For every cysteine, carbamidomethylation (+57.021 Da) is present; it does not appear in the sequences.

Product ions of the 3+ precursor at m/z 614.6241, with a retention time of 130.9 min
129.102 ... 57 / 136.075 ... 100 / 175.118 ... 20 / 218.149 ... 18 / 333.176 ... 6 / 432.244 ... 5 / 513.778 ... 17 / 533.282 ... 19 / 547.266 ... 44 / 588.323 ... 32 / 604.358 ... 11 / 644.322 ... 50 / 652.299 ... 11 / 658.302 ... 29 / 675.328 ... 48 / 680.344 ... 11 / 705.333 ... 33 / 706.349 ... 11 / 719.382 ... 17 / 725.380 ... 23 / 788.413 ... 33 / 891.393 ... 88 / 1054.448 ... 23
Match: FRGADSAADYLQDVDAK, 0.99
Modified residues: none; Precursor mass error: -4.7 ppm; Backbone bonds with an ion: 7 of 16; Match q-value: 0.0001; From protein: Class 3 aminotransferase (PP_4154, Q88FE3); Position in protein: 722-738; Taxon: Pseudomonas putida
Fragment assignments: 129.102 is y1-H2O, 136.075 is immonium Y, 218.149 is y2, 333.176 is y3, 547.266 is b5, 658.302 is y6-NH3, 675.328 is y6, 705.333 is b7, 788.413 is y7, 891.393 is b9, 1054.448 is b10

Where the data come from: The sample material stems from Pseudomonas putida KT2440. Cells grown in M9 glucose + casamino acids to mid-log (OD580 ~1.0); whole-cell proteome trypsin digested; label-free LC-MS/MS on Agilent 1200 nanoLC with LTQ Orbitrap XL; MaxQuant/Perseus quantification. Experimental condition: strain: PaW85 (KT2440 isogenic); material: whole cells; genotype: wild type; medium: M9 glucose + casamino acids; time: mid-log phase. Digestion: trypsin. The mass spectrometer was LTQ Orbitrap XL.